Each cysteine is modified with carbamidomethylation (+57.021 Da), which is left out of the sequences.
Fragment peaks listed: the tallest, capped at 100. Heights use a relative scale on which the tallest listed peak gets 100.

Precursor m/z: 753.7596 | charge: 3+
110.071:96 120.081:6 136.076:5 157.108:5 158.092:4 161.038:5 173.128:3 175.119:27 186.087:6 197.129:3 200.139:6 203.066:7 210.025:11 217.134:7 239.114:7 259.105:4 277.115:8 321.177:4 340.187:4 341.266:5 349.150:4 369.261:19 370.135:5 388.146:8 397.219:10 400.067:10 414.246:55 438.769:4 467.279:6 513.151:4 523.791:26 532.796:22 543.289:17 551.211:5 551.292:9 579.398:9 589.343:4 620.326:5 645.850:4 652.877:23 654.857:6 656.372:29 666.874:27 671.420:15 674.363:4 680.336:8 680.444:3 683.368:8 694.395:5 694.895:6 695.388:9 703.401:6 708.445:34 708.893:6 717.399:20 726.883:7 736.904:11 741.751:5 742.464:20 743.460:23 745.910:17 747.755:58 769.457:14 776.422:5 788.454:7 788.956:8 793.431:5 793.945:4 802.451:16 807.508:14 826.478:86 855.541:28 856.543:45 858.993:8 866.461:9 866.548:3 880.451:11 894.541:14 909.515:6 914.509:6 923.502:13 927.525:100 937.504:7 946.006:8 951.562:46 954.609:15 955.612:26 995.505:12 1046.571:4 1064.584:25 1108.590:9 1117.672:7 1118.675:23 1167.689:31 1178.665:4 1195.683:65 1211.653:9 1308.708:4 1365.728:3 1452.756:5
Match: RVIPLEVSGPFHTGLLEPAAR (99%)
PTMs: none
Calculated monoisotopic mass: 2258.2535 Da
Precursor error: +1.5 ppm
Bonds covered: 15 of 20
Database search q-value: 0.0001
Species: Dehalobacter restrictus
Observed mass: 2258.257 Da
Fragment assignments: 110.071 Imm-H | 120.081 b2-NH3++ | 157.108 y1-H2O | 158.092 y1-NH3 | 175.119 y1 | 239.114 internal HT | 340.187 internal PLE | 341.266 a3 | 369.261 b3 | 397.219 y4-NH3 | 414.246 y4 | 438.769 b8-H2O++ | 467.279 b9-H2O++ | 523.791 y10-H2O++ | 532.796 y10++ | 543.289 y5 | 579.398 b5 | 589.343 b11-H2O++ | 645.850 y12-H2O++ | 654.857 y12++ | 656.372 y6 | 666.874 b12++ | 674.363 y13-H2O++ | 680.444 a6 | 683.368 y13++ | 708.445 b6 | 717.399 b13++ | 726.883 y14++ | 736.904 b14-H2O++ | 745.910 b14++ | 747.755 prec-H2O+++ | 769.457 y7 | 776.422 y15++ | 793.945 b15-NH3++ | 802.451 b15++ | 807.508 b7 | 826.478 y8 | 858.993 b16++ | 866.548 a8 | 894.541 b8 | 909.515 y9-H2O | 914.509 b17-H2O++ | 927.525 y9 | 946.006 y18++ | 951.562 b9 | 1046.571 y10-H2O | 1064.584 y10 | 1167.689 a11 | 1178.665 b11-NH3 | 1195.683 b11 | 1211.653 y11 | 1308.708 y12 | 1365.728 y13 | 1452.756 y14
Further peaks fit a co-eluting peptide: SDGQYVLAGNILVR [z=2] - 203.066 b2 | 388.146 b4 | 551.211 b5 | 671.420 y6 | 855.541 y8 | 954.609 y9 | 1117.672 y10

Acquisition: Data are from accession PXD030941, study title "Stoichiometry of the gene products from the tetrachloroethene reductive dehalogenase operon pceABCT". Species: Dehalobacter restrictus. The proteins were cleaved with trypsin. Note that the data were acquired on Orbitrap Exploris 480 with HCD fragmentation.